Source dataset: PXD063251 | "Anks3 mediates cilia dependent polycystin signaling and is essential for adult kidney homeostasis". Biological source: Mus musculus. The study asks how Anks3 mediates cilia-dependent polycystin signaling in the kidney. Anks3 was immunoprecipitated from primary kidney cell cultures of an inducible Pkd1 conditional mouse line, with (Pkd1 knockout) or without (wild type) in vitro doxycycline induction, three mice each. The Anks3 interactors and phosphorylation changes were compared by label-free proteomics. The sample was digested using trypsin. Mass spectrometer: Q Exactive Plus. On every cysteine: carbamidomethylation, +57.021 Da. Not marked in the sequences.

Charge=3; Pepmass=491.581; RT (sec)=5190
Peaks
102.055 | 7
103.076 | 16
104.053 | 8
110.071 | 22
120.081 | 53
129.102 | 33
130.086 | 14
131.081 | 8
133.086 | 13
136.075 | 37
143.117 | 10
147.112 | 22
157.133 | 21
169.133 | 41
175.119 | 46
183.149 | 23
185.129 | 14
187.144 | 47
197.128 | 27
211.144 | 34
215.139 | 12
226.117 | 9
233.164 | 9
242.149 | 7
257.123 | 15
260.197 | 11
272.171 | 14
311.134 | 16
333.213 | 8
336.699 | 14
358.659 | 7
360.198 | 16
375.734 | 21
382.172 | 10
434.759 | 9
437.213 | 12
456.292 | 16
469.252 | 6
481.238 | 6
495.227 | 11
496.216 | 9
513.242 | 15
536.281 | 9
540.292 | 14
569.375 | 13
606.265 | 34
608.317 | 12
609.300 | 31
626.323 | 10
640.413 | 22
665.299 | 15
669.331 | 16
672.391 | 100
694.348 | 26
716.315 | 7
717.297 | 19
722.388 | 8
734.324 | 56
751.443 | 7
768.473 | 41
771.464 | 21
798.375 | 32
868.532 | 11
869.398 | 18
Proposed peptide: QQAANLLQDMGQR
Confidence: 50%
Next best: QQAANLIQDMGQR, 50%
I/L variants: identical fragment masses.
Peak labels (best match): 104.053 -> imm(M), 175.119 -> y1, 257.123 -> b2, 311.134 -> b3-NH3, 358.659 -> y6-H2O^2+, 360.198 -> y3, 382.172 -> b4-NH3, 495.227 -> b5-H2O, 496.216 -> b5-NH3, 513.242 -> b5, 606.265 -> y5, 608.317 -> b6-H2O, 609.300 -> b6-NH3, 626.323 -> b6, 716.315 -> y6-H2O, 717.297 -> y6-NH3, 722.388 -> b7-NH3, 734.324 -> y6